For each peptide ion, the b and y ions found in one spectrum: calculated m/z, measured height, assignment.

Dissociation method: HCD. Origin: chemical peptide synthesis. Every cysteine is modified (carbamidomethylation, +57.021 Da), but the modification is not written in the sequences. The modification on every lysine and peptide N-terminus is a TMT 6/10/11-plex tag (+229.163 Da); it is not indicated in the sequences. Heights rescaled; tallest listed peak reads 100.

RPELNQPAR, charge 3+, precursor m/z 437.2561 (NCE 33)
172.108 (3) y3^2+
175.119 (59) y1
193.639 (10) b1^2+
246.156 (6) y2
306.687 (22) b3^2+
343.209 (46) y3
363.229 (3) b4^2+
420.250 (22) b5^2+
462.749 (7) y8^2+
471.267 (15) y4
484.280 (100) b6^2+
532.806 (19) b7^2+
568.325 (28) b8^2+
585.310 (24) y5
612.367 (2) b3
698.394 (12) y6
839.494 (8) b5
924.490 (11) y8
967.552 (9) b6

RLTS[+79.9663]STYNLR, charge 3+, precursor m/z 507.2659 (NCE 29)
175.119 (79) y1
193.639 (24) b1^2+
250.181 (14) b2^2+
283.158 (8) y4^2+
288.203 (10) y2
300.705 (37) b3^2+
333.682 (5) y5^2+
384.204 (8) b4^2+
386.271 (7) b1
402.246 (43) y3
478.244 (9) b6^2+
565.309 (66) y4
616.797 (46) b8^2+
666.357 (52) y5
673.339 (13) b9^2+
753.389 (100) y6

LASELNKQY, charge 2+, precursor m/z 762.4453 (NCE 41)
182.081 (6) y1
343.254 (80) b1
414.291 (50) b2
501.323 (36) b3
607.879 (11) b7^2+
630.366 (100) b4
667.398 (29) y3
671.908 (8) b8^2+
743.450 (36) b5
781.441 (24) y4
857.493 (43) b6
894.525 (19) y5
1023.567 (5) y6
1110.599 (14) y7
1181.636 (20) y8

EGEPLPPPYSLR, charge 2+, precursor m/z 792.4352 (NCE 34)
175.119 (22) y1
288.203 (3) y2
359.213 (31) b1
375.235 (3) y3
415.232 (4) y7^2+
416.234 (15) b2
538.298 (1) y4
545.277 (100) b3
635.351 (6) y5
642.330 (16) b4
732.404 (12) y6
755.414 (90) b5
829.457 (65) y7
852.466 (7) b6
942.541 (4) y8
949.519 (1) b7
1039.594 (80) y9
1168.636 (5) y10
1209.635 (2) b9
1225.658 (23) y11
1296.667 (2) b10
1409.751 (4) b11

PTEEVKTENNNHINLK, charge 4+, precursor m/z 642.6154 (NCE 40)
376.276 (53) y1
427.276 (5) y5^2+
428.271 (5) b2
489.360 (29) y2
557.313 (10) b3
571.845 (27) b6^2+
603.403 (100) y3
617.992 (5) b12^3+
622.369 (13) b7^2+
655.686 (1) b13^3+
686.356 (20) b4
686.890 (22) b8^2+
716.487 (42) y4
743.911 (24) b9^2+
785.424 (9) b5
800.933 (40) b10^2+
853.546 (5) y5
857.954 (84) b11^2+
926.484 (6) b12^2+

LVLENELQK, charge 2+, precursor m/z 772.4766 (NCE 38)
343.254 (100) b1
376.276 (47) y1
442.323 (62) b2
504.334 (24) y2
555.407 (21) b3
617.418 (17) y3
684.449 (18) b4
746.461 (6) y4
798.492 (9) b5
860.504 (12) y5
927.535 (16) b6
989.547 (10) y6
1040.619 (7) b7
1102.631 (13) y7
1168.677 (4) b8
1201.699 (9) y8

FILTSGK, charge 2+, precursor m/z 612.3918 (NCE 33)
376.276 (9) y1
377.239 (100) b1
433.297 (28) y2
490.323 (80) b2
520.329 (44) y3
603.407 (77) b3
621.377 (88) y4
704.454 (20) b4
734.461 (74) y5
791.486 (9) b5
847.545 (46) y6

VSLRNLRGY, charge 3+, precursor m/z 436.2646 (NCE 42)
182.081 (26) y1
239.103 (11) y2
329.239 (55) b1
343.232 (36) b4^2+
395.204 (15) y3
400.253 (26) b5^2+
416.271 (100) b2
456.795 (13) b6^2+
489.778 (9) y8^2+
508.288 (16) y4
529.355 (24) b3
622.331 (43) y5

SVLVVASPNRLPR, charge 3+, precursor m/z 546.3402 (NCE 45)
175.119 (24) y1
271.182 (2) y4^2+
272.172 (16) y2
317.202 (20) b1
376.730 (4) y6^2+
385.256 (10) y3
416.271 (58) b2
420.246 (3) y7^2+
455.764 (2) y8^2+
505.299 (4) y9^2+
529.355 (100) b3
541.357 (2) y4
554.833 (3) y10^2+
611.375 (6) y11^2+
626.882 (3) b10^2+
628.423 (66) b4
660.909 (2) y12^2+
727.492 (15) b5
731.951 (2) b12^2+
752.453 (4) y6
798.529 (5) b6
839.485 (3) y7
885.561 (2) b7
910.522 (4) y8
1009.590 (4) y9
1108.659 (1) y10

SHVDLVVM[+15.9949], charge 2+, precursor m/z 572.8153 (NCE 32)
166.053 (40) y1
265.122 (52) y2
334.682 (55) b4^2+
364.190 (3) y3
391.224 (100) b5^2+
440.758 (32) b6^2+
454.261 (6) b2
490.292 (2) b7^2+
553.330 (5) b3
668.357 (24) b4
781.441 (29) b5
880.509 (32) b6
979.577 (7) b7

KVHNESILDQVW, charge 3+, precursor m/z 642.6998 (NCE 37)
205.097 (27) y1
304.166 (6) y2
412.281 (10) b3^2+
469.303 (10) b4^2+
533.824 (29) b5^2+
577.340 (87) b6^2+
587.428 (8) b1
633.882 (60) b7^2+
686.497 (5) b2
690.424 (27) b8^2+
747.938 (100) b9^2+
811.967 (28) b10^2+
823.555 (4) b3
1066.641 (2) b5
1153.673 (2) b6
1266.757 (2) b7
1494.868 (3) b9